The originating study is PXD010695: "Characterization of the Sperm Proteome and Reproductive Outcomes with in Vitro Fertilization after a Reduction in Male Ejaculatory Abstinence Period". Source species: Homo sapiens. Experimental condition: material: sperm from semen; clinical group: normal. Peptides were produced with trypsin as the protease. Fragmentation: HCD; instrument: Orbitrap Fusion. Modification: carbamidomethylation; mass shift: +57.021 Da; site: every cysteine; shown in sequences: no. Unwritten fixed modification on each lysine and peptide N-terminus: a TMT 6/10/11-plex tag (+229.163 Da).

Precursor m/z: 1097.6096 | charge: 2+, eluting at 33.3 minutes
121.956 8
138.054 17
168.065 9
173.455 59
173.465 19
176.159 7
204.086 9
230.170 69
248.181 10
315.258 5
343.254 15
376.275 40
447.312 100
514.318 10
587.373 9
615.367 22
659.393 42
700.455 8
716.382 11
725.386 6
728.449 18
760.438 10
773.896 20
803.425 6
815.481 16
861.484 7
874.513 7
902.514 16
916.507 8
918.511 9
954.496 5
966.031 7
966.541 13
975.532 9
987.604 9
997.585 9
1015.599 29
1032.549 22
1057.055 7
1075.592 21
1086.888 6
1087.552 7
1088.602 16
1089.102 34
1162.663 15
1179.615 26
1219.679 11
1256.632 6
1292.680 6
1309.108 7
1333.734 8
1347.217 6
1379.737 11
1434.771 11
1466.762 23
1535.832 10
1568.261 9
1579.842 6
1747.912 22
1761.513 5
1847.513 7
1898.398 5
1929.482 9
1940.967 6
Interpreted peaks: intact tag (230.17) | a1 (315.26) | b1 (343.25) | y1 (376.28) | y2 (447.31) | b3 (514.32) | a4 (587.37) | b4 (615.37) | y4 (659.39) | a5 (700.46) | b5 (728.45) | y5 (760.44) | b6 (815.48) | y6 (861.48) | a7 (874.51) | b7 (902.51) | y7 (918.51) | y8 (975.53) | a8 (987.60) | b8-H2O (997.59) | b8 (1015.60) | y9 (1032.55) | p-H2O++ (1088.60) | p-NH3++ (1089.10) | b9 (1162.66) | y10 (1179.62) | b10 (1219.68) | b12 (1333.73) | y12 (1379.74) | b13 (1434.77) | y13 (1466.76) | b14 (1535.83) | y14 (1579.84) | b16 (1747.91)
Matches: {"LGNTISSLFGGGTTPDAK": "99%"}
Calculated mass: 2193.2047 Da; Precursor mass error: -0.0 ppm; Share of listed intensity explained: 68%; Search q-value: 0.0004; Source protein: Hypoxia up-regulated protein 1 (HYOU1, Q9Y4L1); Protein positions: 577-594; Protein's organism: Homo sapiens; Precursor neutral mass: 2193.205 Da